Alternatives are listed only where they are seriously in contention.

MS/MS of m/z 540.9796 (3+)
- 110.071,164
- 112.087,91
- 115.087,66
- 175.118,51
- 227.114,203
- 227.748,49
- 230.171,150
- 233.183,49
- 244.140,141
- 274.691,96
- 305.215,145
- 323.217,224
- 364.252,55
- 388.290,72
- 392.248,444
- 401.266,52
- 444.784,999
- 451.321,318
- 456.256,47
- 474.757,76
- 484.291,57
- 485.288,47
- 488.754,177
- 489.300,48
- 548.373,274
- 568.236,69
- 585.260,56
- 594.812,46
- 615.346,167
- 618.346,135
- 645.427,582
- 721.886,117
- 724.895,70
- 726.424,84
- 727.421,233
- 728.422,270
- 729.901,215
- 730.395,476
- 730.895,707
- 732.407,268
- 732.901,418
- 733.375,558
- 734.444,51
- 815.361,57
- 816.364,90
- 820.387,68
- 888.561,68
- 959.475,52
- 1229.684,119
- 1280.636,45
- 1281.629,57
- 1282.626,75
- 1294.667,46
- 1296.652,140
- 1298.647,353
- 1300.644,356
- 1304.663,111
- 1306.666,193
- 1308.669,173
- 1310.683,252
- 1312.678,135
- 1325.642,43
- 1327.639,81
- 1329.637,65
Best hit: (+304.21)-SPEDSRPPK(+304.21)
Conf.: secure
Other contenders: none in contention
Mods: a TMTpro tag on the N-terminus and a TMTpro tag on K9; Chemical formula: C58[13C]14H119N15[15N]4O22; Calculated mass: 1619.9128 Da; Mass error: +2.6 ppm; Explained intensity: 42%; Bonds covered: 8 of 8; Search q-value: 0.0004; Protein: Non-lysosomal glucosylceramidase (GBA2, Q9HCG7); Residues: 47-55; Taxon: Homo sapiens; Measured neutral mass: 1619.917 Da
What each peak is:
mz,ion
451.321,y(1)
548.373,y(2)
274.691,y(2)++
645.427,y(3)
323.217,y(3)++
401.266,y(4)++
888.561,y(5)
444.784,y(5)++
1229.684,y(8)
615.346,y(8)++
392.248,b(1)
489.300,b(2)
618.346,b(3)
733.375,b(4)
488.754,b(6)++
959.475,b(6)-NH3
364.252,a(1)
585.260,internal PEDSR
112.087,R-NH3 immonium
305.215,whole tag

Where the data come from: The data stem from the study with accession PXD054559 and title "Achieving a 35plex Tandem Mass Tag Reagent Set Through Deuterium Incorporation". Sample from Homo sapiens. Cell lysis in 8 M urea/EPPS, reduction (TCEP), alkylation (iodoacetamide), chloroform-methanol precipitation, Lys-C/trypsin digestion, TMTpro/TMTproD labelling with bridge channel, pooling, Sep-Pak desalting; Orbitrap Exploris 480 / Eclipse LC-MS/MS. Sample details: material: cells. The peptides come from proteins digested with trypsin. The method of fragmentation was HCD.